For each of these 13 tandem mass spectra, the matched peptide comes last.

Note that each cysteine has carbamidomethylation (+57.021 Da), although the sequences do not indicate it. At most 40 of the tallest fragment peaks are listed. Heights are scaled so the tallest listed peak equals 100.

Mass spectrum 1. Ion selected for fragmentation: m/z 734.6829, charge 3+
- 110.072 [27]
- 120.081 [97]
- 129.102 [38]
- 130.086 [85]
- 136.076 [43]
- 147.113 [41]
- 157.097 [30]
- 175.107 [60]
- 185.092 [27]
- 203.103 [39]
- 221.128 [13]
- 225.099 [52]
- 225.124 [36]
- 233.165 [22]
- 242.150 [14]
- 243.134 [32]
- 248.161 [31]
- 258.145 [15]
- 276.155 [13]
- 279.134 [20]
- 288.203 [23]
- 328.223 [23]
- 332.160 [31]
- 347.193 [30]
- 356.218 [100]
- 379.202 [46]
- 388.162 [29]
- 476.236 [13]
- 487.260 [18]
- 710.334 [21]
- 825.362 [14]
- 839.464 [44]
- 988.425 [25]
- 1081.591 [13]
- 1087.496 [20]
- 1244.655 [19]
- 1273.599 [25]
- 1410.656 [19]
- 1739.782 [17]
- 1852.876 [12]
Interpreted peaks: {"147.113": "y1 +K", "276.155": "y2 +E", "347.193": "y3 +A", "476.236": "y4 +E", "710.334": "y6 +AY", "825.362": "y7 +D", "988.425": "y8 +Y", "1087.496": "y9 +V", "1273.599": "y11 +SV", "1410.656": "y12 +H", "1739.782": "y15 +SNQ", "1852.876": "y16 +L", "203.103": "b2 +TT", "129.102": "y1-H2O", "130.086": "y1-NH3", "258.145": "y2-H2O", "185.092": "b2-H2O", "332.160": "b3-H2O", "175.107": "a2", "225.099": "internal-HS", "110.072": "imm H", "120.081": "imm F", "136.076": "imm Y"}
Best hit: TTFLSNQHSVVYDAYEAEK
Confidence: 0.99
Chemical formula: C98H144N24O34
Monoisotopic mass: 2201.0277 Da
Intensity explained: 60%
Cleavages seen: 13 of 18
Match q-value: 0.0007

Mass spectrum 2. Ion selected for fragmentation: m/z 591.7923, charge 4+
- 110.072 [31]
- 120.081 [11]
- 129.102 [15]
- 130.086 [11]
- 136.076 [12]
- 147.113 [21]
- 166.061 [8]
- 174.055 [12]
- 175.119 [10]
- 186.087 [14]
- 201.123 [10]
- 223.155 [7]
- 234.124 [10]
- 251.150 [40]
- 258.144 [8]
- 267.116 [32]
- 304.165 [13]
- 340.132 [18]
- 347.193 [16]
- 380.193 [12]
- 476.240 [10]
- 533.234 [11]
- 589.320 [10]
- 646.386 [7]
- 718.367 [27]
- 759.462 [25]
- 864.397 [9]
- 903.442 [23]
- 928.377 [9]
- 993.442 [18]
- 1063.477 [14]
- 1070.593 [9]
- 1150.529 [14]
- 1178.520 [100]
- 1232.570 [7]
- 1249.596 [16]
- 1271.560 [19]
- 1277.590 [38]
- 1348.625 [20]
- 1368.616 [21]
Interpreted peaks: {"147.113": "y1 +K", "347.193": "y3 +AE", "476.240": "y4 +E", "589.320": "y5 +L", "718.367": "y6 +E", "903.442": "y8 +GQ", "251.150": "b2 +LH", "380.193": "b3 +E", "864.397": "b7", "993.442": "b8 +E", "1178.520": "b10 +AN", "1277.590": "b11 +V", "1348.625": "b12 +A", "129.102": "y1-H2O", "130.086": "y1-NH3", "258.144": "y2-H2O", "223.155": "a2", "1150.529": "a10", "1249.596": "a11", "186.087": "internal-AN", "110.072": "imm H", "120.081": "imm F"}
Best hit: LHEFEAHEANVAIGQELEAEK
Confidence: 0.99
Chemical formula: C103H158N28O36
Monoisotopic mass: 2363.1394 Da
Intensity explained: 66%
Cleavages seen: 13 of 20
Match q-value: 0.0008

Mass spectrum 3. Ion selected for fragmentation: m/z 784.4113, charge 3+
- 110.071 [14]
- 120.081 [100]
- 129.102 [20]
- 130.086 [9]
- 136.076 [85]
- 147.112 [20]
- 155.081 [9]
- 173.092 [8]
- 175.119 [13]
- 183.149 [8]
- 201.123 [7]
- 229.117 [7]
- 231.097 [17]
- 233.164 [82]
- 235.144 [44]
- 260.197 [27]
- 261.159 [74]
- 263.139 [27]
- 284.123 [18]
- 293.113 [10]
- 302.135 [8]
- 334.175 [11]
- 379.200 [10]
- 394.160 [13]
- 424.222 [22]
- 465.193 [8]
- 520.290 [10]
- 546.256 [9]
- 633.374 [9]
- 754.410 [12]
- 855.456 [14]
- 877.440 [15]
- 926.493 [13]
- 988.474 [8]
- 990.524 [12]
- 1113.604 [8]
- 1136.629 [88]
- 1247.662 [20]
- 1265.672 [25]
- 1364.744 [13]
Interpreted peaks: {"147.112": "y1 +K", "260.197": "y2 +L", "754.410": "y6", "855.456": "y7 +T", "926.493": "y8 +A", "520.290": "y9++ +L", "1136.629": "y10 +P", "1265.672": "y11 +E", "1364.744": "y12 +V", "261.159": "b2 +FL", "424.222": "b3 +Y", "129.102": "y1-H2O", "130.086": "y1-NH3", "1247.662": "y11-H2O", "233.164": "a2", "155.081": "internal-AT-H2O", "173.092": "internal-AT", "201.123": "internal-VE-CO", "229.117": "internal-VE", "231.097": "internal-TE", "235.144": "internal-YV-CO", "263.139": "internal-YV", "284.123": "internal-ATE-H2O", "293.113": "internal-EY", "302.135": "internal-ATE", "334.175": "internal-YVA", "394.160": "internal-TEY", "633.374": "internal-PLATHI", "110.071": "imm H", "120.081": "imm F", "136.076": "imm Y"}
Best hit: FLYVATEYVEPLATHIEDLK
Confidence: 0.99
Chemical formula: C111H167N23O33
Monoisotopic mass: 2350.2097 Da
Intensity explained: 90%
Cleavages seen: 11 of 19
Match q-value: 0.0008

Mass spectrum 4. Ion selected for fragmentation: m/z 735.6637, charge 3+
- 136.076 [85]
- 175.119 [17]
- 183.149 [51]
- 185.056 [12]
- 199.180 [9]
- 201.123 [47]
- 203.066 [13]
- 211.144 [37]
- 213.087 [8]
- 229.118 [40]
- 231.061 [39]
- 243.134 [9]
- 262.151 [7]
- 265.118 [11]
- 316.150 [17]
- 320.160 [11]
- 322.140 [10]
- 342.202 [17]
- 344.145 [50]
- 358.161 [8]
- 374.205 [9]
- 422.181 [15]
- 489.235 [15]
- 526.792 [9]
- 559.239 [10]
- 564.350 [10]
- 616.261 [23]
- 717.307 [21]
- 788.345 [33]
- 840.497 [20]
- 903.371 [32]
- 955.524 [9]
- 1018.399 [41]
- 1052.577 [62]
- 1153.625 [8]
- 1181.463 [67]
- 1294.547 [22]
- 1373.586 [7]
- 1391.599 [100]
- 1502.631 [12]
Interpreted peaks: {"175.119": "y1 +R", "262.151": "y2 +S", "422.181": "y3 +C", "559.239": "y4 +H", "616.261": "y5 +G", "717.307": "y6 +T", "788.345": "y7 +A", "903.371": "y8 +D", "1018.399": "y9 +D", "1181.463": "y10 +Y", "1294.547": "y11 +L", "1391.599": "y12 +P", "231.061": "b2 +DD", "344.145": "b3 +I", "1373.586": "y12-H2O", "1502.631": "y13-H2O", "203.066": "a2", "316.150": "a3", "183.149": "internal-PL-CO", "201.123": "internal-DI-CO", "211.144": "internal-PL", "229.118": "internal-DI", "243.134": "internal-LE", "342.202": "internal-DII", "358.161": "internal-DLE", "374.205": "internal-PLY", "489.235": "internal-PLYD", "136.076": "imm Y"}
Best hit: DDIIDLEPLYDDATGHCSR
Confidence: 0.99
Chemical formula: C92H141N25O36S
Monoisotopic mass: 2203.9692 Da
Intensity explained: 83%
Cleavages seen: 14 of 18
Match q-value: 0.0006

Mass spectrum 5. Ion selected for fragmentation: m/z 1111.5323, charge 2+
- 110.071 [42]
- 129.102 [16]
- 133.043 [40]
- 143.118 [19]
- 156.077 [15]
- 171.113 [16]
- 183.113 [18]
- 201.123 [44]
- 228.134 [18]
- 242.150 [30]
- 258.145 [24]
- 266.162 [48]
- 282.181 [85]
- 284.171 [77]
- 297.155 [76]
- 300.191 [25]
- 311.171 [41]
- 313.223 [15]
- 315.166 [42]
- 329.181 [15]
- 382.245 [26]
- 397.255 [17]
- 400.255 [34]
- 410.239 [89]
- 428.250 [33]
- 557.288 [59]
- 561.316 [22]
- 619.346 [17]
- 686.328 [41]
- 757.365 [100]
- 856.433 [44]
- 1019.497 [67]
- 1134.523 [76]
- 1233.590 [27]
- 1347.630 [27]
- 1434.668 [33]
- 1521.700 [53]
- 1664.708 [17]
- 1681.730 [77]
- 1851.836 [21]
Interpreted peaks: {"284.171": "y2 +HK", "397.255": "y3 +I", "557.288": "y4 +C", "686.328": "y5 +E", "757.365": "y6 +A", "856.433": "y7 +V", "1019.497": "y8 +Y", "1134.523": "y9 +D", "1233.590": "y10 +V", "1347.630": "y11 +N", "1434.668": "y12 +S", "1521.700": "y13 +S", "1681.730": "y14 +C", "1851.836": "y16 +GI", "201.123": "b2 +IS", "300.191": "b3 +V", "428.250": "b5 +AG", "129.102": "y1-H2O", "266.162": "y2-H2O", "1664.708": "y14-NH3", "183.113": "b2-H2O", "282.181": "b3-H2O", "410.239": "b5-H2O", "400.255": "a5", "143.118": "internal-VA-CO", "171.113": "internal-VA", "228.134": "internal-VAG", "242.150": "internal-AGI", "258.145": "internal-SVA", "315.166": "internal-SVAG", "110.071": "imm H", "133.043": "imm C(cam)"}
Best hit: ISVAGICSSNVDYVAECIHK
Confidence: 0.99
Chemical formula: C94H152N26O32S2
Monoisotopic mass: 2221.0507 Da
Intensity explained: 86%
Cleavages seen: 17 of 19
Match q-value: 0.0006

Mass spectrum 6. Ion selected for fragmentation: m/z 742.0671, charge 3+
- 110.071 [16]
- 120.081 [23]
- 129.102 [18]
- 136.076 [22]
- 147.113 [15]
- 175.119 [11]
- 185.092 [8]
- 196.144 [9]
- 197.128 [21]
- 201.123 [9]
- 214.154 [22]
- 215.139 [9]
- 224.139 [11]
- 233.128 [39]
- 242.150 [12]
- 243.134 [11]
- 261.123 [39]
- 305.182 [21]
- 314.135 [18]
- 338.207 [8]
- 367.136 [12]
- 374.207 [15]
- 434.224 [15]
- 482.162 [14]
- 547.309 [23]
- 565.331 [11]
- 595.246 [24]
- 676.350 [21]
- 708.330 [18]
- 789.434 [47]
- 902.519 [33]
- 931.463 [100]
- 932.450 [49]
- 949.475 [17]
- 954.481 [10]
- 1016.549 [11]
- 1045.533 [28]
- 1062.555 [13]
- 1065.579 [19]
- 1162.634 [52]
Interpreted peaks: {"147.113": "y1 +K", "305.182": "y3 +GT", "434.224": "y4 +E", "547.309": "y5 +L", "676.350": "y6 +E", "789.434": "y7 +L", "902.519": "y8 +I", "1065.579": "y9 +Y", "1162.634": "y10 +P", "242.150": "b2 +QL", "949.475": "b8", "1062.555": "b9 +I", "129.102": "y1-H2O", "224.139": "b2-H2O", "338.207": "b3-NH3", "565.331": "b5-H2O", "931.463": "b8-H2O", "932.450": "b8-NH3", "1045.533": "b9-NH3", "214.154": "a2", "215.139": "internal-LE-CO", "233.128": "internal-PY-CO", "243.134": "internal-LE", "261.123": "internal-PY", "367.136": "internal-DHN", "374.207": "internal-IPY", "482.162": "internal-DHND", "110.071": "imm H", "136.076": "imm Y"}
Best hit: QLILDHNDIPYILELEGTK
Confidence: 0.99
Chemical formula: C101H162N24O32
Monoisotopic mass: 2223.1787 Da
Intensity explained: 82%
Cleavages seen: 11 of 18
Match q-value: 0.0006

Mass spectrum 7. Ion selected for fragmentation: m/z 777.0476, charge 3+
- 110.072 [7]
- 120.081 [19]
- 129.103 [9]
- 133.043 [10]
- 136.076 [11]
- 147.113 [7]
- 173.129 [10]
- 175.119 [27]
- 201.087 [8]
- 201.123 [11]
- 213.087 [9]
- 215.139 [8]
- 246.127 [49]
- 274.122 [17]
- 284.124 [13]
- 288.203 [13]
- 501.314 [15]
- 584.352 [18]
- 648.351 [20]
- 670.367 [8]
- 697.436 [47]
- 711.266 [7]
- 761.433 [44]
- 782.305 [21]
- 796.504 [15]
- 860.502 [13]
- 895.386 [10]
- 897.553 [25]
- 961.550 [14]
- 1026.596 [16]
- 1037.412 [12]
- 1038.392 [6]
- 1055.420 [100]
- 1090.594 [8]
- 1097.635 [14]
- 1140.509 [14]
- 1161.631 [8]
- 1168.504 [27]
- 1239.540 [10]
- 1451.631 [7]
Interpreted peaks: {"175.119": "y1 +R", "288.203": "y2 +L", "501.314": "y4 +NV", "648.351": "y5 +M[Oxidation]", "761.433": "y6 +L", "860.502": "y7 +V", "961.550": "y8 +T", "1090.594": "y9 +E", "1161.631": "y10 +A", "274.122": "b2 +CI", "1055.420": "b10", "1168.504": "b11 +I", "1239.540": "b12 +A", "584.352": "y5-CH4SO", "697.436": "y6-CH4SO", "796.504": "y7-CH4SO", "897.553": "y8-CH4SO", "1026.596": "y9-CH4SO", "1097.635": "y10-CH4SO", "1037.412": "b10-H2O", "1038.392": "b10-NH3", "1451.631": "b14-H2O", "133.043": "a1", "246.127": "a2", "1140.509": "a11", "173.129": "internal-TV-CO", "201.087": "internal-AE", "201.123": "internal-TV", "110.072": "imm H"}
Best hit: CIATGHNADDIAETVLM[Oxidation]NVLR
Confidence: 0.99
Chemical formula: C96H161N29O34S2
Monoisotopic mass: 2328.1202 Da
Intensity explained: 83%
Cleavages seen: 11 of 20
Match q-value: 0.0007

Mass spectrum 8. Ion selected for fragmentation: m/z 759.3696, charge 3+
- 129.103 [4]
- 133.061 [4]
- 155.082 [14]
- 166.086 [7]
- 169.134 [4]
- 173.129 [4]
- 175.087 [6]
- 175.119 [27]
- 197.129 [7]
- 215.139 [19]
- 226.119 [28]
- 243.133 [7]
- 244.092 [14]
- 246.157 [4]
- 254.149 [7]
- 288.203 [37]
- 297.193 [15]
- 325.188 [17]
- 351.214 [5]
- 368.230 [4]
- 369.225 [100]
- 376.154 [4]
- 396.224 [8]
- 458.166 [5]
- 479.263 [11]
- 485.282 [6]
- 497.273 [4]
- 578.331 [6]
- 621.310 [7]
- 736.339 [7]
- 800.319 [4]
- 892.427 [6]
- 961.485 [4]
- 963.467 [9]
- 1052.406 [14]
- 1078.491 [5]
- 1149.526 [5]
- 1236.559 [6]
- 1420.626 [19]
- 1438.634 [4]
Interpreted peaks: {"175.119": "y1 +R", "369.225": "y3 +PP", "621.310": "y5 +HD", "736.339": "y6 +D", "892.427": "y8 +GV", "1438.634": "y13", "243.133": "b2 +LE", "351.214": "y3-H2O", "1420.626": "y13-H2O", "215.139": "a2", "155.082": "internal-PG", "226.119": "internal-PGA", "325.188": "internal-PGAV", "396.224": "internal-PGAVA", "497.273": "internal-PGAVAT"}
Best hit: LEPGAVATVWSADSGVDHDPPR
Confidence: 0.90
Chemical formula: C99H150N28O34
Monoisotopic mass: 2275.0869 Da
Intensity explained: 58%
Cleavages seen: 7 of 21
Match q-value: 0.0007

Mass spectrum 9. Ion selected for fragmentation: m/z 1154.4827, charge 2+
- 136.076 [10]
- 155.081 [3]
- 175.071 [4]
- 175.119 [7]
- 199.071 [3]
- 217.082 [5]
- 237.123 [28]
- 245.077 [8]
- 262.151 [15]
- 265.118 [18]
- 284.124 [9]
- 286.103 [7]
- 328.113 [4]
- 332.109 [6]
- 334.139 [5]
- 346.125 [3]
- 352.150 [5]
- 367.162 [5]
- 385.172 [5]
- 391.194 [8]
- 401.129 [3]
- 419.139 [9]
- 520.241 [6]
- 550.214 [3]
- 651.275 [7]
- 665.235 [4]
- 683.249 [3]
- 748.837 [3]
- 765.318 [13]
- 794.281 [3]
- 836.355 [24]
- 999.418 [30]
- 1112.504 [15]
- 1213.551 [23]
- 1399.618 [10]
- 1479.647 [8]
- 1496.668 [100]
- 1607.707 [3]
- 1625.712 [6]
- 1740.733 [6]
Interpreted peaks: {"175.119": "y1 +R", "262.151": "y2 +S", "391.194": "y3 +E", "520.241": "y4 +E", "651.275": "y5 +M", "765.318": "y6 +N", "836.355": "y7 +A", "999.418": "y8 +Y", "1112.504": "y9 +L", "1213.551": "y10 +T", "1399.618": "y12 +GE", "1496.668": "y13 +P", "748.837": "y13++", "1625.712": "y14 +E", "1740.733": "y15 +D", "265.118": "b2 +TY", "352.150": "b3 +S", "683.249": "b6 +SED", "1479.647": "y13-NH3", "1607.707": "y14-H2O", "334.139": "b3-H2O", "550.214": "b5-H2O", "665.235": "b6-H2O", "794.281": "b7-H2O", "237.123": "a2", "155.081": "internal-PG", "175.071": "internal-SS", "199.071": "internal-SE-H2O", "217.082": "internal-SE", "245.077": "internal-ED", "284.124": "internal-EPG", "328.113": "internal-EES-H2O", "332.109": "internal-SED", "346.125": "internal-EES", "385.172": "internal-PGET", "419.139": "internal-SSED", "136.076": "imm Y"}
Best hit: TYSSEDEPGETLYANMEESR
Confidence: 0.99
Chemical formula: C95H142N24O41S
Monoisotopic mass: 2306.9485 Da
Intensity explained: 97%
Cleavages seen: 16 of 19
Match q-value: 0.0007

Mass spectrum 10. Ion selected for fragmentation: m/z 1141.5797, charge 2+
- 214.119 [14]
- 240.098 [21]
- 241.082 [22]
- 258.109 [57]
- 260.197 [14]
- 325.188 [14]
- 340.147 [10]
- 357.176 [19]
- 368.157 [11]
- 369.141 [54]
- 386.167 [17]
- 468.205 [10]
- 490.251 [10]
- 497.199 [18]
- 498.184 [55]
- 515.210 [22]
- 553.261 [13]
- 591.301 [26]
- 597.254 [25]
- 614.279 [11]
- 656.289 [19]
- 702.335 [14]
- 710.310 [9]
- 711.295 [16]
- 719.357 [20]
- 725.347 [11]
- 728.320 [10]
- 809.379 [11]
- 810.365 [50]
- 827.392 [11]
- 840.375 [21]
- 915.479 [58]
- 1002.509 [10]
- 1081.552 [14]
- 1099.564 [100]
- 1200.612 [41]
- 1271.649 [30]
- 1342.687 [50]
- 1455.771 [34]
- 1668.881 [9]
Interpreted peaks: {"260.197": "y2 +LK", "490.251": "y4 +DD", "591.301": "y5 +T", "719.357": "y6 +Q", "915.479": "y8 +PV", "1002.509": "y9 +S", "1099.564": "y10 +P", "1200.612": "y11 +T", "1271.649": "y12 +A", "1342.687": "y13 +A", "1455.771": "y14 +I", "1668.881": "y16 +NV", "258.109": "b2 +QE", "386.167": "b3 +Q", "515.210": "b4 +E", "614.279": "b5 +V", "728.320": "b6 +N", "827.392": "b7 +V", "702.335": "y6-NH3", "1081.552": "y10-H2O", "240.098": "b2-H2O", "241.082": "b2-NH3", "368.157": "b3-H2O", "369.141": "b3-NH3", "497.199": "b4-H2O", "498.184": "b4-NH3", "597.254": "b5-NH3", "710.310": "b6-H2O", "711.295": "b6-NH3", "809.379": "b7-H2O", "810.365": "b7-NH3", "214.119": "internal-VN", "325.188": "internal-PVQ", "357.176": "internal-QEV", "656.289": "internal-PVQTDD"}
Best hit: QEQEVNVIAATPSPVQTDDLK
Confidence: 0.99
Chemical formula: C97H160N26O37
Monoisotopic mass: 2281.1438 Da
Intensity explained: 93%
Cleavages seen: 16 of 20
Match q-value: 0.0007

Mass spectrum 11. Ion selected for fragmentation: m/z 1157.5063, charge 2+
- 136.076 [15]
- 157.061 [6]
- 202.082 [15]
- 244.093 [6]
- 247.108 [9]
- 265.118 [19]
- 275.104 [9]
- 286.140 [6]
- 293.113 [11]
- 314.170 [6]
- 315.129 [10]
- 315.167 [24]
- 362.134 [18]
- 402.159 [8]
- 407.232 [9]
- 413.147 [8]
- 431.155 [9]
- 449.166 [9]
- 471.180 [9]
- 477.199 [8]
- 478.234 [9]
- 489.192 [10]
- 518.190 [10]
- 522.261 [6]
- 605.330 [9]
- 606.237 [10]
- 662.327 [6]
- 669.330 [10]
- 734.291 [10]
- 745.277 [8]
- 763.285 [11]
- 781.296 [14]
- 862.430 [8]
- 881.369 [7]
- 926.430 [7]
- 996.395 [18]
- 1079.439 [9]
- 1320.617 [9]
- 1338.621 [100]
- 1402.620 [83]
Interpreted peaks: {"407.232": "y3 +M[Oxidation]IK", "522.261": "y4 +D", "669.330": "y5 +F", "926.430": "y7 +EQ", "1402.620": "y11", "293.113": "b2 +EY", "605.330": "y5-CH4SO", "862.430": "y7-CH4SO", "1338.621": "y11-CH4SO", "275.104": "b2-H2O", "362.134": "b3-H2O", "449.166": "b4-H2O", "781.296": "b8-H2O", "265.118": "a2", "477.199": "internal-PYTD", "606.237": "internal-PYTDE", "136.076": "imm Y"}
Best hit: EYSSSSGTIPYTDEQFDM[Oxidation]IK
Confidence: 0.90
Chemical formula: C100H148N22O39S
Monoisotopic mass: 2312.9995 Da
Intensity explained: 61%
Cleavages seen: 6 of 19
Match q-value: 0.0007

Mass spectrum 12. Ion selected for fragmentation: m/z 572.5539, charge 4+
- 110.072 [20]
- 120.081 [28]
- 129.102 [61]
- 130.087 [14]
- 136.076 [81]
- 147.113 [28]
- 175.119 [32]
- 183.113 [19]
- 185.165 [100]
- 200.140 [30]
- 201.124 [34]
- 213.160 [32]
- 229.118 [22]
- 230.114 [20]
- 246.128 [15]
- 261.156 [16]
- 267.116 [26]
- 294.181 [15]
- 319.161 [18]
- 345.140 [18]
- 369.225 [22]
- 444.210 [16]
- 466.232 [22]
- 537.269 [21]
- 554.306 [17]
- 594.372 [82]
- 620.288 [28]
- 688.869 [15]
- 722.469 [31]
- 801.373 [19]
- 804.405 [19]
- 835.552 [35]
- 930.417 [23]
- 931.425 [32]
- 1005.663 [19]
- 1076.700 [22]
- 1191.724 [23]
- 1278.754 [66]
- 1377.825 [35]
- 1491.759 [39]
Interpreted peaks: {"175.119": "y1 +R", "369.225": "y3 +PP", "594.372": "y5 +PK", "722.469": "y6 +K", "835.552": "y7 +L", "1005.663": "y9 +AV", "1076.700": "y10 +A", "1191.724": "y11 +D", "1278.754": "y12 +S", "1377.825": "y13 +V", "345.140": "internal-SDAA", "136.076": "imm Y"}
Best hit: YDDSTVTQVSDAAVLKPKPPR
Confidence: 0.99
Chemical formula: C100H163N27O34
Monoisotopic mass: 2286.1856 Da
Intensity explained: 38%
Cleavages seen: 10 of 20
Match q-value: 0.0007

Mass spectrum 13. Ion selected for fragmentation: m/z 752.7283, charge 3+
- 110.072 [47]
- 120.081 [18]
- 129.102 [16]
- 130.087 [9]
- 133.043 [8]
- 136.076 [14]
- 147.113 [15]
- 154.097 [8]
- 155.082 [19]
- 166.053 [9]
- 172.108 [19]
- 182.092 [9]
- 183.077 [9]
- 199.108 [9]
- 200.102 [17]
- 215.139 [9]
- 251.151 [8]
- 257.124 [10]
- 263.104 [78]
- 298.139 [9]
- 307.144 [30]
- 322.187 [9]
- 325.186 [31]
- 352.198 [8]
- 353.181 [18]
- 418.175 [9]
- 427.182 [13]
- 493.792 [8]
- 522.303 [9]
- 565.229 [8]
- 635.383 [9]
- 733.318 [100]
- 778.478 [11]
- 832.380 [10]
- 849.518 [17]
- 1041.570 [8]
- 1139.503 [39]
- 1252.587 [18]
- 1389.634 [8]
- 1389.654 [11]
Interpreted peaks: {"147.113": "y1 +K", "307.144": "y2 +C", "565.229": "y4 +EE", "733.318": "y6 +PA", "832.380": "y7 +V", "1139.503": "y10 +GSY", "1252.587": "y11 +L", "1389.654": "y12 +H", "200.102": "b2 +QA", "257.124": "b3 +G", "129.102": "y1-H2O", "130.087": "y1-NH3", "418.175": "y3-H2O", "182.092": "b2-H2O", "183.077": "b2-NH3", "352.198": "b4-H2O", "353.181": "b4-NH3", "778.478": "b8-H2O", "849.518": "b9-H2O", "493.792": "b10-H2O++", "172.108": "a2", "215.139": "internal-IT", "251.151": "internal-HL", "298.139": "internal-PAE", "322.187": "internal-LAH", "427.182": "internal-PAEE", "110.072": "imm H", "133.043": "imm C(cam)", "136.076": "imm Y"}
Best hit: QAGLITVLAHLGSYVPAEECK
Confidence: 0.99
Chemical formula: C100H162N26O31S
Monoisotopic mass: 2255.1620 Da
Intensity explained: 71%
Cleavages seen: 10 of 20
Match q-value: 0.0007

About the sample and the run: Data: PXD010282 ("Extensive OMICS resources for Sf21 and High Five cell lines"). Organisms in this study: Spodoptera frugiperda and Trichoplusia ni. Digestion of the proteins employed trypsin. Multiply charged fragments may be listed at their singly charged m/z, since the data were charge-deconvoluted.